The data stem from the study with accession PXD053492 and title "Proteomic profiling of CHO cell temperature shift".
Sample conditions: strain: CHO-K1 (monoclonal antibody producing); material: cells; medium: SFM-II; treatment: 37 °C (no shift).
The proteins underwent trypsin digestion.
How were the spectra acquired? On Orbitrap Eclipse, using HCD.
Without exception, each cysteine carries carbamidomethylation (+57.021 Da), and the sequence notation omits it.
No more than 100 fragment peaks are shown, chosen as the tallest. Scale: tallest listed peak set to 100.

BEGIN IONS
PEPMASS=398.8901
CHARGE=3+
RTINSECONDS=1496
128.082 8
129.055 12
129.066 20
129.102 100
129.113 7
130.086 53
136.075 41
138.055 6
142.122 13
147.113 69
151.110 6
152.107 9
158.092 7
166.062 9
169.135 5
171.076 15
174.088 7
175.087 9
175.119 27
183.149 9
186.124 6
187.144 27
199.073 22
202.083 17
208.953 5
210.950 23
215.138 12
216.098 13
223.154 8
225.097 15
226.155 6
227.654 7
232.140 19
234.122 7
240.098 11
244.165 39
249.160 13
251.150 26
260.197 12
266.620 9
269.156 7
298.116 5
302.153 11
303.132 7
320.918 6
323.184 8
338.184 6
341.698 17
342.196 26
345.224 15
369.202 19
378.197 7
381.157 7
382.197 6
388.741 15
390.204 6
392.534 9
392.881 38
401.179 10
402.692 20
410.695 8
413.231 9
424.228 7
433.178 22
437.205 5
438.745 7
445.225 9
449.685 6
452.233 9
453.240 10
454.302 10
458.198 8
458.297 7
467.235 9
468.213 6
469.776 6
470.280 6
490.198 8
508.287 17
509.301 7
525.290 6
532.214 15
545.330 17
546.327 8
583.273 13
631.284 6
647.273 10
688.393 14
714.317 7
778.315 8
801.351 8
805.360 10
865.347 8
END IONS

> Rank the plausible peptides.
{"QQLHNSNIIK": "almost certain, 99%"}

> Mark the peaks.
129.102 → y1-H2O
147.113 → y1
130.086 → y1-NH3
244.165 → y4 2+
187.144 → y3 2+
402.692 → b7-H2O 2+
688.393 → y6
260.197 → y2
240.098 → b2-NH3
302.153 → b5-H2O 2+
805.360 → b7-NH3
413.231 → y7 2+
470.280 → y8 2+ isotope
525.290 → y9-NH3 2+
469.776 → y8 2+

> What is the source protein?
TATA element modulatory factor (Tmf1, G3GS63), residues 569 to 578.